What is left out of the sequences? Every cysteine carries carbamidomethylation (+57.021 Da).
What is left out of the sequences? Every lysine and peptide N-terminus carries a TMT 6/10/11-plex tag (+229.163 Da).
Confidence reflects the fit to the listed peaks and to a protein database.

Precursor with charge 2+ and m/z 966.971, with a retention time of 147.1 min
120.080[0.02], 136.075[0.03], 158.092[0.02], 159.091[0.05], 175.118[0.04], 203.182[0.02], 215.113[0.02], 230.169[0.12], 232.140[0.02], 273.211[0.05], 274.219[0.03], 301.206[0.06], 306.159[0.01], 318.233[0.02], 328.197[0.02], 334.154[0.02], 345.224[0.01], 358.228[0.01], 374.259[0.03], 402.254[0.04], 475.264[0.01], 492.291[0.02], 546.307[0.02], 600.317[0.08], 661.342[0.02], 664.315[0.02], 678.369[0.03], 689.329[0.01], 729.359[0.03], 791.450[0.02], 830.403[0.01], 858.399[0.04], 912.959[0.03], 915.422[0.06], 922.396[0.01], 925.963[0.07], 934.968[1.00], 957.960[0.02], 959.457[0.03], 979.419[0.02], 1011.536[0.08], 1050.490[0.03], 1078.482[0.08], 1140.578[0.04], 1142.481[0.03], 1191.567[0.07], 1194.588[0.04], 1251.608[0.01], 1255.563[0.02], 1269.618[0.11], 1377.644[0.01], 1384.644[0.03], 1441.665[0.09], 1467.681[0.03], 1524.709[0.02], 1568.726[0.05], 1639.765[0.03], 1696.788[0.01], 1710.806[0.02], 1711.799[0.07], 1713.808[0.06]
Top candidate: ATM(ox)DEEGYIWFLGR
Estimated confidence: 99%
Next best: none
Modifications: oxidation on M3
Formula: C85[13C]4H130N19[15N]O26S
Share of listed intensity explained: 80%
Cleavages seen: 13 of 13
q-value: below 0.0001
Protein's organism: Felis catus
Stretches of unproven order: none
Ion assignments:
mz,ion
120.080,F immonium
136.075,Y immonium
158.092,y1-NH3
159.091,W immonium
175.118,y1
215.113,y2-NH3
230.169,cleaved tag
232.140,y2
273.211,a1
301.206,b1
328.197,y3-NH3
345.224,y3
374.259,a2
402.254,b2
475.264,y4-NH3
492.291,y4
600.317,b4-CH4SO
661.342,y5-NH3
664.315,b4
678.369,y5
729.359,b5-CH4SO
791.450,y6
858.399,b6-CH4SO
915.422,b7-CH4SO
922.396,b6
934.968,parent-CH4SO++
957.960,parent-H2O++
979.419,b7
1011.536,y8
1078.482,b8-CH4SO
1140.578,y9
1142.481,b8
1191.567,b9-CH4SO
1251.608,y10-H2O
1255.563,b9
1269.618,y10
1377.644,b10-CH4SO
1384.644,y11
1467.681,y12-CH4SO
1524.709,b11-CH4SO
1568.726,y13-CH4SO

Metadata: Sample species: Felis catus. Recorded for this sample: material: kidney cortex. Digested with trypsin. Analysis was carried out on Orbitrap Fusion Lumos.